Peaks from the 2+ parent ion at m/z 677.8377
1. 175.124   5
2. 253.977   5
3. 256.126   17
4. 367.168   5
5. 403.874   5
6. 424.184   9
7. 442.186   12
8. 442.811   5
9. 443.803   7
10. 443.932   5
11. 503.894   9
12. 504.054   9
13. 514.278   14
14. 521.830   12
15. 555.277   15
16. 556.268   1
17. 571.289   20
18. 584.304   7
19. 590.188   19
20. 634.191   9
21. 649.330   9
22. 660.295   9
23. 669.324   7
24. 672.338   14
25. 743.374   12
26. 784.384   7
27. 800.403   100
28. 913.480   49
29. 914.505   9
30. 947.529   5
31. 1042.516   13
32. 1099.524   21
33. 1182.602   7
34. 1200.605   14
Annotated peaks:
y9 800.403
y10 913.480
y12 1099.524
y6 571.289
b3 256.126
b6 555.277
y7 672.338
y5 514.278
y13 1200.605
y11 1042.516
b5 442.186
y8 743.374
b5-H2O 424.184
y14^2 649.330
parent-NH3^2 669.324
b9 784.384
y13-H2O 1182.602
Best hit: GPTGELGATGPAGNR (prob. 0.99)
Mods: none
Molecular formula: C55H91N19O21
Mass error: -2.1 ppm
Share of listed intensity explained: 73%
Bonds covered: 10 of 14
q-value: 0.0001
Neutral mass: 1353.661 Da
Residues the ladder does not order: P11-R15

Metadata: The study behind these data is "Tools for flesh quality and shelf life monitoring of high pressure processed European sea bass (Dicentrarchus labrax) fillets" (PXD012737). Species sampled: Dicentrarchus labrax. The sample: run type: pooled QC. The digestion used trypsin. The measurements were made on TripleTOF 5600.